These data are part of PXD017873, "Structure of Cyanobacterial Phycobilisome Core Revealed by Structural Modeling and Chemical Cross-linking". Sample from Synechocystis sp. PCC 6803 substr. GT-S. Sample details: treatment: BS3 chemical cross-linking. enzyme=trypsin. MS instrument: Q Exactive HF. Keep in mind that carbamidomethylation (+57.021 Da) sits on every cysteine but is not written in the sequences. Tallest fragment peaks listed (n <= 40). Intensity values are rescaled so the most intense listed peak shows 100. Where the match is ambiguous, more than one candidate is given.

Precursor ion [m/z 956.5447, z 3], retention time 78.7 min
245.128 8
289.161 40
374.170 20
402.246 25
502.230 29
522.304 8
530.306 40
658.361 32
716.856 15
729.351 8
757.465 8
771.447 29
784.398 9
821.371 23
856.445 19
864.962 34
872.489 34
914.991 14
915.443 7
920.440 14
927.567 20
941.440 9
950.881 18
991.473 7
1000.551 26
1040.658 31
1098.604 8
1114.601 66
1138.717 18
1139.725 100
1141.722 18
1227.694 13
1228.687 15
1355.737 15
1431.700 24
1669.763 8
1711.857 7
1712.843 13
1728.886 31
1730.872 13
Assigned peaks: no assignments
Suggested sequence: none found
Measured neutral mass: 2866.612 Da